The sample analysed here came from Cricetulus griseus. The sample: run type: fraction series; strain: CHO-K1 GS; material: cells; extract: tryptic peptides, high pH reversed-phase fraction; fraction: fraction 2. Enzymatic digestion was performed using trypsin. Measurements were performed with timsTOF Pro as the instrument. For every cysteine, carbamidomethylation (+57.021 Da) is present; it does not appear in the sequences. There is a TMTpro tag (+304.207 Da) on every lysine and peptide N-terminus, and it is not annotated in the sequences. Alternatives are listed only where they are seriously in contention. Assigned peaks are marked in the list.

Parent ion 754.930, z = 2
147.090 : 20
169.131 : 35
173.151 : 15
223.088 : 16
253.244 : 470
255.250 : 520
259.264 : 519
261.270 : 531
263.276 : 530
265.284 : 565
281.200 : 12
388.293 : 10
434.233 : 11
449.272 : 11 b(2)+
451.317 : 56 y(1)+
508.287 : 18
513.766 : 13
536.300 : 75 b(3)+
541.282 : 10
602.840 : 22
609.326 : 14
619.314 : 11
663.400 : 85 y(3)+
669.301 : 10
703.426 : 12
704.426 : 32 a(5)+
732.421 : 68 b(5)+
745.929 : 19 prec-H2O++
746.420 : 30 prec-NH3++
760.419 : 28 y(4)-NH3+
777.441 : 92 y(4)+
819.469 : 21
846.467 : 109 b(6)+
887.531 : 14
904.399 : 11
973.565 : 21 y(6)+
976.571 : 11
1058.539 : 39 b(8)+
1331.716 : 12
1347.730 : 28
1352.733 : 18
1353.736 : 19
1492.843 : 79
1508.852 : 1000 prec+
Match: GSSPVNPDK (very likely)
Monoisotopic mass: 1507.8492 Da
Explained intensity: 32%
From protein: procollagen-lysine 5-dioxygenase (A0A8C2MCH2)
Position in protein: 34-42
Precursor neutral mass: 1507.845 Da
Stretches of unproven order: G1-S2, P4-V5, P7-D8